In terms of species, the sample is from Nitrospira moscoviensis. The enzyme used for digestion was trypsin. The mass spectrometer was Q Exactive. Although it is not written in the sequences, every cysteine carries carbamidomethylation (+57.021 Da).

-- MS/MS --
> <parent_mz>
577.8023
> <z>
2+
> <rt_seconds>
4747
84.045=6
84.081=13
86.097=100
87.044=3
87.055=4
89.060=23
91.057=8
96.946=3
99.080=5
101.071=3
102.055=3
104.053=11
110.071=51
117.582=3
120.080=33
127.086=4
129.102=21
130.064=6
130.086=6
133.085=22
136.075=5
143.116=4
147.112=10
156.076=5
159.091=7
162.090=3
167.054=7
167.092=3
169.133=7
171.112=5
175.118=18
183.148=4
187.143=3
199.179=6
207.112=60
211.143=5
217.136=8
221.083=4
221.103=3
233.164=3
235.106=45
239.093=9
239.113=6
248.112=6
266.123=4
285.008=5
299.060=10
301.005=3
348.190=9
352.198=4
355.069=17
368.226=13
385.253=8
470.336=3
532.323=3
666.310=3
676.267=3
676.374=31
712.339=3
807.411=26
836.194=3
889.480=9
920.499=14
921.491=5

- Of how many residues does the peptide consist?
  Its length is 10 residues.

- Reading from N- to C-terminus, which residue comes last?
  Arginine (R)

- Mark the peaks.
    175.118 y1 +R
  385.253 y3 +PL
  532.323 y4 +F
  676.374 y6 +GS
  807.411 y7 +M
  920.499 y8 +L
  235.106 b2 +SF
  348.190 b3 +L
  368.226 y3-NH3
  207.112 a2
  183.148 internal PL-CO
  211.143 internal PL
  86.097 imm(L/I)
  104.053 imm(M)
  120.080 imm(F)

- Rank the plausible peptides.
  SFLMGSFPLR 0.99

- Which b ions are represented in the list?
  b2 and b3.

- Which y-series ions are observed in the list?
  y1, y3, y4, y6, y7 and y8.

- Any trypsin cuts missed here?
  Missed cleavages: none.

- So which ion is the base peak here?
  Identity of m/z 86.097: imm(L/I) - the immonium ion of leucine or isoleucine.